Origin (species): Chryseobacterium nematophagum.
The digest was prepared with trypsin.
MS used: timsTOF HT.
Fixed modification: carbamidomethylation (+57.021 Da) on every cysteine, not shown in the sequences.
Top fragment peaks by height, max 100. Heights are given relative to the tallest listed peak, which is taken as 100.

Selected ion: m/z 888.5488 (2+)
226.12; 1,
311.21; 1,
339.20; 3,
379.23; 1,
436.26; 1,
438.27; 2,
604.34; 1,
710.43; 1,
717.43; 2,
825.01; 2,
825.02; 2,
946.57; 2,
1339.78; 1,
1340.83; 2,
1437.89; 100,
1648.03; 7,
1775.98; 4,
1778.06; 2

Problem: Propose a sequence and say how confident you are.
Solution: GAPIPPAILGPQLLYKK (99%)

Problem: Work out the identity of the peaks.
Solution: {"b3": 226.12, "b4": 339.20, "internal-APIP": 379.23, "b5": 436.26, "y3": 438.27, "b7": 604.34, "b8": 717.43, "y8": 946.57, "y12": 1340.83, "y13": 1437.89, "y15": 1648.03}

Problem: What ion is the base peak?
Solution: The signal at m/z 1437.89 corresponds to y13, namely the last 13 residues (PPAILGPQLLYKK), charge 1+.

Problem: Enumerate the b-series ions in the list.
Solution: b3, b4, b5, b7 and b8.